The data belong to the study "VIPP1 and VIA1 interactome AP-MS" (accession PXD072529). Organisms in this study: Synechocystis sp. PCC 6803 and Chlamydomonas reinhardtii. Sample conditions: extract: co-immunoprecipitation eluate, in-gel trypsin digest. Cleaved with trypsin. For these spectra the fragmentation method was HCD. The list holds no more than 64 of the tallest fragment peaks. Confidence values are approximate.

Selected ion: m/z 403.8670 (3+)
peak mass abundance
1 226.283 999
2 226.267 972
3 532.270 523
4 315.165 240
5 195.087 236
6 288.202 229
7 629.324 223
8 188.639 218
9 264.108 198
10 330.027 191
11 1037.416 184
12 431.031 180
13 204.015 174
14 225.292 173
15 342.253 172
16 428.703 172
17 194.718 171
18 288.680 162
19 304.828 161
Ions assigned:
mz,ion
288.202,y2
532.270,y4
629.324,y5
315.165,y5^2
195.087,b2
264.108,b3-H2O
Suggested sequence: GHSLADPDELR
Confidence: 0.90
Competing matches: none in contention
Mods: none
Chemical formula: C50H80N16O19
Matched intensity: 30%
Bond coverage: 4 of 10
Measured neutral mass: 1208.579 Da